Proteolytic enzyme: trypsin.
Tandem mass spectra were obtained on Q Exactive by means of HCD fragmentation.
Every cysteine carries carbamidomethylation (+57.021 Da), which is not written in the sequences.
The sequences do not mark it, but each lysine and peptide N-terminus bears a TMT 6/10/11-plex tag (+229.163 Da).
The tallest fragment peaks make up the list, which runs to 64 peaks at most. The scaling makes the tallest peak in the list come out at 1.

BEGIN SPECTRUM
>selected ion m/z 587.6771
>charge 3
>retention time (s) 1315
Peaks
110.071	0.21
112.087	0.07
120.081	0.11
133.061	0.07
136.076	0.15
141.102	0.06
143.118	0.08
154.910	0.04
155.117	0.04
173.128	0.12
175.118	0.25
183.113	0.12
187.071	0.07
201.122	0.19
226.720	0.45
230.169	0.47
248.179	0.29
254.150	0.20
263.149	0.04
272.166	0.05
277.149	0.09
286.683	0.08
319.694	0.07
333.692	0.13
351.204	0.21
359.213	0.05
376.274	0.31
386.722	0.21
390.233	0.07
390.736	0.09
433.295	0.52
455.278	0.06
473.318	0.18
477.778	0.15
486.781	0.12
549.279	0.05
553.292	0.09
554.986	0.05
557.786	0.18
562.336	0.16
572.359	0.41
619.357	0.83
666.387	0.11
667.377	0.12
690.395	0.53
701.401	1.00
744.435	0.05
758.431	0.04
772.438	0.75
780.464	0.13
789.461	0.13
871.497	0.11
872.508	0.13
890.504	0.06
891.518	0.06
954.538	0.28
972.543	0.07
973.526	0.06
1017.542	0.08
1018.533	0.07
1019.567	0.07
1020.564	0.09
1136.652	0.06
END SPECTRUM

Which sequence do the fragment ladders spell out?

Precursor: m/z 587.6771; charge: 3+; neutral mass: 1760.009 Da.

y fragments, read from the C-terminus, starting with one water and one proton (19.018):
y1 376.274: +357.256 = K(+229.16)
y2 433.295: +57.021 = G
y3 562.336: +129.041 = E
y4 619.357: +57.021 = G
y5 690.395: +71.038 = A
y6 789.461: +99.066 = V
y7 890.504: +101.043 = T
Interval from the last y ion to the full peptide (MH+): 870.51 = an unresolved gap

b ladder, read from the N-terminal end, beginning with a proton (1.007):
b? 572.359: +571.352 = a gap consistent with R + W, after taking off the terminal +229.16
b? 701.401: +129.042 = E
b? 772.438: +71.037 = A
b? 871.497: +99.059 = V
b? 972.543: +101.046 = T

Together the steps give <gap 571.352>EAVTVAGEGK, with each open stretch written as its mass.

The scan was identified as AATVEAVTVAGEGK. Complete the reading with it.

571.352 Da is (+229.16)-AATV, whose residues add up to 571.353.
The whole peptide comes to 1760.009 Da, against 1760.009 measured.

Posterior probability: 99%
Fragment assignments:
701.40 b5
619.36 y4
772.44 b6
690.40 y5
433.30 y2
230.17 cleaved tag
572.36 b4
376.27 y1
954.54 b8-H2O
386.72 y6-NH3^2+
201.12 int. TV
562.34 y3
789.46 y6
872.51 y7-H2O
486.78 y8-NH3^2+
183.11 int. TV-H2O
173.13 int. TV-CO
871.50 b7
187.07 int. GE
972.54 b8
890.50 y7
455.28 b3-H2O
891.52 y7 13C
744.44 a6